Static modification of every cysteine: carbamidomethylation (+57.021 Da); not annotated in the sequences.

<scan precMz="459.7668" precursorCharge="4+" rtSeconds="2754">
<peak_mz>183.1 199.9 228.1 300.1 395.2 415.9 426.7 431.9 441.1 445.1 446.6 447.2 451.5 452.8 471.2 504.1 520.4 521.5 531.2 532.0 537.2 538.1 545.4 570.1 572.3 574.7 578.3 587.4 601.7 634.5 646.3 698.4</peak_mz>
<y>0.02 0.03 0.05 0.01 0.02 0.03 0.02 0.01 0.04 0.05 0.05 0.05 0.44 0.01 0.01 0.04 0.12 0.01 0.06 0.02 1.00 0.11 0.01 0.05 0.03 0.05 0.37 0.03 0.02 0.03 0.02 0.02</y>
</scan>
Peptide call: NLVNKEVLHMLVDLAK [0.99]
Chemical formula: C82H142N22O23S
Theoretical neutral mass: 1835.0339 Da
Error: +2.3 ppm
Backbone bonds with an ion: 6 of 15
Species: Rattus norvegicus
Fragment ions: b(2) at 228.1 | b(4) at 441.1 | y(13)+++ at 504.1 | y(9)++ at 520.4 | y(14)+++ at 537.2 | y(10)++ at 570.1 | y(11)++ at 634.5

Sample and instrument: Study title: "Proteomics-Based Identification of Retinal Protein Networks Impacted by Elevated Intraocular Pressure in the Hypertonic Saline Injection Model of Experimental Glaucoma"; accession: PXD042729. Source species: Rattus norvegicus. Sample conditions: strain: Brown Norway; material: retina; health: ocular hypertension; treatment: hypertonic saline episcleral vein injection; time: 3 weeks after ocular hypertension. The digestion used trypsin. The peptides were measured on LTQ Orbitrap Velos. Fragments were measured at unit resolution, so match them within 0.5 m/z.